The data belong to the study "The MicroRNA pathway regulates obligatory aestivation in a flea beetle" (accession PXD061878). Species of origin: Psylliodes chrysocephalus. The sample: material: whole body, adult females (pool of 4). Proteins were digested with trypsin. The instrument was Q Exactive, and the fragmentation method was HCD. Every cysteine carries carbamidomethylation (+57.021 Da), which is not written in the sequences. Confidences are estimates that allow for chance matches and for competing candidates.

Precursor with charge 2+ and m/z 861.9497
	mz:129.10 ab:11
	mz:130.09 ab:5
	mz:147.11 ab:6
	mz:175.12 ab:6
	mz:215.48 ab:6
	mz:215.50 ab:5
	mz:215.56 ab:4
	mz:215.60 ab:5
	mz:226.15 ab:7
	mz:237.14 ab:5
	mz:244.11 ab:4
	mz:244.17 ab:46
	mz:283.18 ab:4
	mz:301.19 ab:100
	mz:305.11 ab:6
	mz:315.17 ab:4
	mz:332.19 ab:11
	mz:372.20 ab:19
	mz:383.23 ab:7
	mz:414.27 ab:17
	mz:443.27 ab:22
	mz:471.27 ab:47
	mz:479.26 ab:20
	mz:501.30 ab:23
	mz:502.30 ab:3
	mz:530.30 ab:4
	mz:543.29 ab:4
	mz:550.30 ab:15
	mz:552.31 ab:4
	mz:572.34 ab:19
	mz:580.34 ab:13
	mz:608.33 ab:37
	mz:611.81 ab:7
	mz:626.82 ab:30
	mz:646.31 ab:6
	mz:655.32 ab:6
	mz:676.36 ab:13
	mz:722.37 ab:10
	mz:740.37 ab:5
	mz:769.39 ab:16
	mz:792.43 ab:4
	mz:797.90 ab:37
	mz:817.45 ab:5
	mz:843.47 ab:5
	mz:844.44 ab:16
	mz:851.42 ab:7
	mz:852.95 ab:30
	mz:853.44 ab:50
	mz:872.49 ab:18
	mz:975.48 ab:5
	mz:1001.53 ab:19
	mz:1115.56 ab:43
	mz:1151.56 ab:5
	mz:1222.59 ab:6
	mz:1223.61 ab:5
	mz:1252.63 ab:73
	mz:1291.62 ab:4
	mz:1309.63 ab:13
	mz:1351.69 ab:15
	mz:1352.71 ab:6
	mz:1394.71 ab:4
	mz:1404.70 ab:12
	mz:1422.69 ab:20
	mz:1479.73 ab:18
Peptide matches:
- KGWVHNESNVASIGPK, probability 99%
Modified residues: none | Chemical formula: C76H119N23O23 | Intensity explained: 82% | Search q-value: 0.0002 | From protein: NADH-ubiquinone oxidoreductase 75 kDa subunit, mitochondrial (PSYICH_LOCUS8781, A0A9P0D0V9) | Residues: 428-443
Marked peaks: 129.10 is y(1)-H2O, 130.09 is y(1)-NH3, 147.11 is y(1), 226.15 is y(2)-H2O, 237.14 is internal-VH, 244.17 is y(2), 283.18 is y(3)-H2O, 301.19 is y(3), 372.20 is b(3), 414.27 is y(4), 443.27 is a(4), 471.27 is b(4), 501.30 is y(5), 572.34 is y(6), 580.34 is a(5), 608.33 is b(5), 611.81 is b(11) 2+, 626.82 is y(12) 2+, 646.31 is b(12)-H2O 2+, 655.32 is b(12) 2+, 676.36 is y(13) 2+, 722.37 is b(6), 740.37 is b(14) 2+, 769.39 is y(14) 2+, 797.90 is y(15) 2+, 851.42 is b(7), 852.95 is parent-H2O 2+, 853.44 is parent-NH3 2+, 872.49 is y(9), 1001.53 is y(10), 1115.56 is y(11), 1151.56 is b(10), 1222.59 is b(11), 1252.63 is y(12), 1291.62 is b(12)-H2O, 1309.63 is b(12), 1351.69 is y(13), 1404.70 is b(13)-H2O, 1479.73 is b(14)